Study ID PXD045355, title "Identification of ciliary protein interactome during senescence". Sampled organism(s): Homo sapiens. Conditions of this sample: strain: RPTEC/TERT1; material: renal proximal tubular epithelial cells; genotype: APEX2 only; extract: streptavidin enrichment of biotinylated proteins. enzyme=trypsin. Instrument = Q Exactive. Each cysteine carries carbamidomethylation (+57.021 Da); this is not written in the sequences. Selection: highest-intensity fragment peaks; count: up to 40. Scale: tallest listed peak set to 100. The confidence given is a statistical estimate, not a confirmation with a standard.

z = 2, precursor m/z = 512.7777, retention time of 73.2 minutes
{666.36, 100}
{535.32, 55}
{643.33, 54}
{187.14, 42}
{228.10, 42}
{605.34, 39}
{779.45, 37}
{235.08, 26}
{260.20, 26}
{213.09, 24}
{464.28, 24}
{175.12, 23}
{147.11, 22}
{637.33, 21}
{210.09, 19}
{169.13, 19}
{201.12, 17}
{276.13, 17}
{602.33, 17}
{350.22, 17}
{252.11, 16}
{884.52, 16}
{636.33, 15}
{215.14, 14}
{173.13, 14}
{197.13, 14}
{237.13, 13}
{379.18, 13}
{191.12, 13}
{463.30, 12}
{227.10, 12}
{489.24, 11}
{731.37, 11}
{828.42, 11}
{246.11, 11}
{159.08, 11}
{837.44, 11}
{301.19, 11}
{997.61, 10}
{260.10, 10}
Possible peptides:
  GSTLMAGFLK | 99%
Mods: none | Chemical formula: C46H77N11O13S | Theoretical neutral mass: 1023.5423 Da | Precursor error: -1.4 ppm | Matched intensity: 39% | Cleavages seen: 6 of 9 | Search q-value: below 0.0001 | From protein: Sodium/myo-inositol cotransporter (SLC5A3, P53794) | Position in protein: 297-306 | Organism: Homo sapiens | Precursor neutral mass: 1023.541 Da | Residues the ladder does not order: G1-T3, G7-F8
What each peak is: 147.11 -> y1; 228.10 -> b3-18; 246.11 -> b3; 260.10 -> int(MAG); 260.20 -> y2; 276.13 -> int(AGF); 464.28 -> y4; 535.32 -> y5; 666.36 -> y6; 779.45 -> y7